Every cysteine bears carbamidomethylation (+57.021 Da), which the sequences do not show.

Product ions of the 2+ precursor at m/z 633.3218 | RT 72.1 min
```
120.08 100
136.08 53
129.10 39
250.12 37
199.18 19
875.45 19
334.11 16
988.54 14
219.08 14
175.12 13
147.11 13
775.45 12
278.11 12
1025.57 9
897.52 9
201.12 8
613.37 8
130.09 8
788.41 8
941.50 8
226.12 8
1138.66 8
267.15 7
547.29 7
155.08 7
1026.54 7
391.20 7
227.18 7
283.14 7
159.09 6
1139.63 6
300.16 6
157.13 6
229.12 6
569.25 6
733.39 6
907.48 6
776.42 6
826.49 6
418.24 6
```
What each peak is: 147.11 y1, 788.41 y7, 875.45 y8, 988.54 y9, 278.11 b2, 391.20 b3, 129.10 y1-H2O, 130.09 y1-NH3, 250.12 a2, 300.16 internal-DAI, 136.08 imm Y
Candidate: NYLSDAIDNIK (prob. 80%) or none of these (prob. 20%)

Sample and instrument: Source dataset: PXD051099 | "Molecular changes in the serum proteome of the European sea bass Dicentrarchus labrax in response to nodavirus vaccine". The sample comes from Dicentrarchus labrax. Recorded for this sample: material: blood serum. The proteins had been digested by trypsin. The instrument was Orbitrap Exploris 480.